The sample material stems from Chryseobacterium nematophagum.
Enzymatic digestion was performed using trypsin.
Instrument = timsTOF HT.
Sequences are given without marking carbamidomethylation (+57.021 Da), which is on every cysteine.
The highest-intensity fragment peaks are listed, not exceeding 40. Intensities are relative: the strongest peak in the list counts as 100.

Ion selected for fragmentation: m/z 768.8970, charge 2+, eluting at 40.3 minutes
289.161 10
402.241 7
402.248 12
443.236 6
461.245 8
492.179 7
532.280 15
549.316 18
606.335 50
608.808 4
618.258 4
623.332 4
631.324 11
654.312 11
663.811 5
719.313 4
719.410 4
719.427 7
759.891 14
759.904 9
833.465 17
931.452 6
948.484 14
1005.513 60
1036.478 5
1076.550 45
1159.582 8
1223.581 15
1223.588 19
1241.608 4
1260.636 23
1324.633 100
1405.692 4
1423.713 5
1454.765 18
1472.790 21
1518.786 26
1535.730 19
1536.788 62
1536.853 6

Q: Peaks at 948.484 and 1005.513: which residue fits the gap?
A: With a residue mass of 57.021, glycine (G) matches the gap of 57.029.

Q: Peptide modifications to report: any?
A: Yes, namely oxidation on M4 and deamidation on N7.

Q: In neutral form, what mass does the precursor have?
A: Evaluating 2 × (m/z − 1.00728) gives 1535.779 Da.

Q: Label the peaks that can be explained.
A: y(3) +GGR (289.161), y(4) +I (402.248), y(5) +F (549.316), y(6) +G (606.335), y(7) +L (719.427), y(8) +N (833.465), y(9) +N[+0.9840] (948.484), y(10) +G (1005.513), y(11) +A (1076.550), y(12) +M[+15.9949] (1223.581), y(13) +T (1324.633), y(14) +V (1423.713), b(4) (461.245), b(5) +A (532.280), b(9) (931.452), y(12)-CH4SO (1159.582), y(13)-CH4SO (1260.636), y(13)-NH3++ (654.312), y(14)-H2O (1405.692), b(4)-H2O (443.236), precursor-H2O++ (759.891), precursor (1536.788)

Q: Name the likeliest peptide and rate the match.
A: LVTM[+15.9949]AGN[+0.9840]NLGFIGGR
How sure: 0.98